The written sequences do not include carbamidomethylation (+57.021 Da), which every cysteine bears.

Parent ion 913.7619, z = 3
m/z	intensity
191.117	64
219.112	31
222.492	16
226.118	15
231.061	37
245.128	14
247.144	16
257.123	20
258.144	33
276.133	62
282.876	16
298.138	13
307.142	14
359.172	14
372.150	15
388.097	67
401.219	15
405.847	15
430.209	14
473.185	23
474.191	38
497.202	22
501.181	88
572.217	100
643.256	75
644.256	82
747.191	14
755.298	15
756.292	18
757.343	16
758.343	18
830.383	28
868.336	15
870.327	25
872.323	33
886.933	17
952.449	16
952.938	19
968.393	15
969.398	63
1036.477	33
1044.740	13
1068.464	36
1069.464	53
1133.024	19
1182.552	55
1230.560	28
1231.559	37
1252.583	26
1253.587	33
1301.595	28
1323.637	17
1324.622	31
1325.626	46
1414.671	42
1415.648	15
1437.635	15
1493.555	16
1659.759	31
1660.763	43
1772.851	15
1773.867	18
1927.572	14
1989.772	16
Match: AFGAGADFVMLGGMLAGHSESGGETIEK
Confidence: fairly high, 90%
Other possibilities: none
PTMs: none | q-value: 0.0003 | From protein: GMP reductase (GMPR2, A0A671UPA9) | Organism: Sparus aurata | Precursor neutral mass: 2738.264 Da | Order not fixed by the main ion series: A1-F2, A4-A6, D7-V9, G12-M14, G17-H18, S19-K28
Fragment assignments:
191.117	64	a2
219.112	31	b2
222.492	16	none
226.118	15	none
231.061	37	none
245.128	14	none
247.144	16	none
257.123	20	internal-GAGA
258.144	33	y2-18
276.133	62	b3
282.876	16	none
298.138	13	none
307.142	14	none
359.172	14	internal-MLGG
372.150	15	none
388.097	67	none
401.219	15	internal-VMLG
405.847	15	none
430.209	14	none
473.185	23	none
474.191	38	none
497.202	22	none
501.181	88	none
572.217	100	none
643.256	75	none
644.256	82	none
747.191	14	none
755.298	15	none
756.292	18	none
757.343	16	none
758.343	18	none
830.383	28	y17(2+)
868.336	15	none
870.327	25	none
872.323	33	none
886.933	17	y18(2+)
952.449	16	y19(2+)
952.938	19	none
968.393	15	none
969.398	63	none
1036.477	33	y10
1044.740	13	none
1068.464	36	none
1069.464	53	none
1133.024	19	y22(2+)
1182.552	55	none
1230.560	28	y12
1231.559	37	y12 13C
1252.583	26	y26-17(2+)
1253.587	33	none
1301.595	28	y13
1323.637	17	none
1324.622	31	none
1325.626	46	none
1414.671	42	y14
1415.648	15	none
1437.635	15	none
1493.555	16	none
1659.759	31	y17
1660.763	43	y17 13C
1772.851	15	y18
1773.867	18	y18 13C
1927.572	14	none
1989.772	16	none

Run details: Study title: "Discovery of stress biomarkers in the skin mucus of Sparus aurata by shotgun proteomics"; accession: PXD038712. Sample: Sparus aurata. Protease used: trypsin. Acquisition instrument: Q Exactive.